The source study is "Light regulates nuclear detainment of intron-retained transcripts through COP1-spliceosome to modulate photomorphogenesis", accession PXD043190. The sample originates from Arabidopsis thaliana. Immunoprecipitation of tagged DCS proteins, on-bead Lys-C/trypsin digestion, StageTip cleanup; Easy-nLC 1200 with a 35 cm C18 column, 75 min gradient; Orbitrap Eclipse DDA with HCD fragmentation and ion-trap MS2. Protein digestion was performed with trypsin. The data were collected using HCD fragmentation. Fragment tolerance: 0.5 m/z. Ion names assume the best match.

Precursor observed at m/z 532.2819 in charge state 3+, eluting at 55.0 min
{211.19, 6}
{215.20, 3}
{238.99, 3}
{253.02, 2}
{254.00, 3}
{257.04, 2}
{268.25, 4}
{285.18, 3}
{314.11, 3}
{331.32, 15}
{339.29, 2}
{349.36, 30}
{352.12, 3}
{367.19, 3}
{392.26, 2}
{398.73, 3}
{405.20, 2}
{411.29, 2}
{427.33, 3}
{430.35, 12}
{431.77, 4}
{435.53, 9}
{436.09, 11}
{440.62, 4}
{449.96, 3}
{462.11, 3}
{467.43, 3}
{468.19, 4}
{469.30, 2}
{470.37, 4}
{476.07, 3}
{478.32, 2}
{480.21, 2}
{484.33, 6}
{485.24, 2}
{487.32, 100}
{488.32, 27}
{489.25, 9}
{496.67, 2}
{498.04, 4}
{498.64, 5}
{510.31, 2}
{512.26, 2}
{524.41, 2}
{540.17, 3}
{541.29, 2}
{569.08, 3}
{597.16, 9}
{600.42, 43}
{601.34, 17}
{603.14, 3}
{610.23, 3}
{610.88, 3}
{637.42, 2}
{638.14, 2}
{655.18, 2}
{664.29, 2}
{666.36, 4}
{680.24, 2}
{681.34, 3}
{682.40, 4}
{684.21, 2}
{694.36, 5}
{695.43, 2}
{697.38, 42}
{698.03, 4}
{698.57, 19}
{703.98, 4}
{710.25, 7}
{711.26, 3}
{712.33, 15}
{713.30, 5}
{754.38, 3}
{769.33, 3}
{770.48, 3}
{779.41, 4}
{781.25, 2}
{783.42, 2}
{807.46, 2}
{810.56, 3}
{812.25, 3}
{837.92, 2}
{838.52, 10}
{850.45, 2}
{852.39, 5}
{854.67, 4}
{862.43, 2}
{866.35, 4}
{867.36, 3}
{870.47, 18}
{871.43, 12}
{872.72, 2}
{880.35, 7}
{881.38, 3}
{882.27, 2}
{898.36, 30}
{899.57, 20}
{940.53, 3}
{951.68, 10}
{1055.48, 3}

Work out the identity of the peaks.
331.32 is y3 +GVR; 430.35 is y4 +V; 487.32 is y5 +G; 600.42 is y6 +L; 697.38 is y7 +P; 349.36 is y7++; 940.53 is y9 +GW; 597.16 is y11++ +HD; 703.98 is y13++ +LT; 754.38 is y14++ +T; 712.33 is b7; 898.36 is b8 +W; 870.47 is a8; 488.32 is y5 iso1; 601.34 is y6 iso1; 713.30 is b7 iso1

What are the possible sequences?
STLTHDGWPLGVGVR
Conf.: high
Could also be: none found

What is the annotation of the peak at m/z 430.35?
The peak at m/z 430.35 is y4: the last 4 residues (VGVR), charge 1+.

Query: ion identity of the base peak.
m/z 487.32 is labelled y5, which refers to the last 5 residues (GVGVR), charge 1+.